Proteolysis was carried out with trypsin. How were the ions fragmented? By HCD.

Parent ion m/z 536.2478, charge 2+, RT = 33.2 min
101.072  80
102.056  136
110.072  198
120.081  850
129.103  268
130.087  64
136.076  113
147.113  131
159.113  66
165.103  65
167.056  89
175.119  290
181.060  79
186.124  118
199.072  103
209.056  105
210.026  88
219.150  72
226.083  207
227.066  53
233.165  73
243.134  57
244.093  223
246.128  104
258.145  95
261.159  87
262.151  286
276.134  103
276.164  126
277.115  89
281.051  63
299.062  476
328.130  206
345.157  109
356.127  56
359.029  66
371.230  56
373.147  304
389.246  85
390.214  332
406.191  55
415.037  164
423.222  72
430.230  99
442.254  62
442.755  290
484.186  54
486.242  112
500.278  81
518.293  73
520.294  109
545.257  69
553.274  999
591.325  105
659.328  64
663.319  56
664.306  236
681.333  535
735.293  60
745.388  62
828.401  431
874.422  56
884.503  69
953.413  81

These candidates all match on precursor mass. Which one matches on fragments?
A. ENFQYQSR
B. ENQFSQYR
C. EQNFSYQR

Candidate A.

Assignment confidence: confident
Assignments:
y(1) +R 175.12
y(2) +S 262.15
y(3) +Q 390.21
y(4) +Y 553.27
y(5) +Q 681.33
y(6) +F 828.40
b(2) +EN 244.09
y(5)-H2O 663.32
y(5)-NH3 664.31
y(6)-NH3++ 406.19
b(2)-H2O 226.08
b(2)-NH3 227.07
b(3)-H2O 373.15
a(1) 102.06
int(FQ) 276.13
imm. Q 101.07
imm. F 120.08
imm. Y 136.08